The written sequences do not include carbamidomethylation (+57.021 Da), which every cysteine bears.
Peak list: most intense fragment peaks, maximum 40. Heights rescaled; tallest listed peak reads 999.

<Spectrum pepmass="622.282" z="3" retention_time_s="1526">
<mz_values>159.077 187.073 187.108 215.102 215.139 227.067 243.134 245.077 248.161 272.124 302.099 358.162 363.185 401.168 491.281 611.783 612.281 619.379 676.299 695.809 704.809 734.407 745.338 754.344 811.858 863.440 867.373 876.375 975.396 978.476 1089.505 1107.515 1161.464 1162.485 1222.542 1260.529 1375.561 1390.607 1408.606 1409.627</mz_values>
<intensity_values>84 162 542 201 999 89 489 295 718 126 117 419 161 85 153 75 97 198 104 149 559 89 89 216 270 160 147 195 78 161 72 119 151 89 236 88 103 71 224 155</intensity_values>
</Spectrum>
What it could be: {"IEDVGEDEDEDKKDTK": "99%"}
Modifications: none; Elemental formula: C75H121N19O36; Calculated monoisotopic mass: 1863.8222 Da; Backbone bonds with an ion: 14 of 15; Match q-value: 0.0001
Peak identities: 215.139 a2, 248.161 y2, 704.809 y12^2+, 187.108 internal DV-CO, 243.134 b2, 358.162 b3, 245.077 internal ED, 811.858 y14^2+, 1222.542 y10, 1408.606 y12, 754.344 y13^2+, 215.102 internal DV, 619.379 y5, 876.375 y15^2+, 187.073 internal GE, 978.476 y8, 363.185 y3, 863.440 y7, 491.281 y4, 695.809 y12-H2O^2+, 867.373 y15-H2O^2+, 272.124 internal DVG, 1107.515 y9, 302.099 internal GED, 676.299 y11^2+, 612.281 y10^2+ isotope, 734.407 y6, 745.338 y13-H2O^2+, 227.067 internal ED-H2O, 401.168 internal EDVG, 159.077 internal GE-CO, 611.783 y10^2+, 1089.505 y9-H2O, 1390.607 y12-H2O

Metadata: Organism of origin: Bombyx mori. Conditions of this sample: material: whole animal; time: egg, freshly laid (white); stage: egg. The proteins had been digested by trypsin. Mass spectrometer Orbitrap Exploris 480, fragmentation HCD.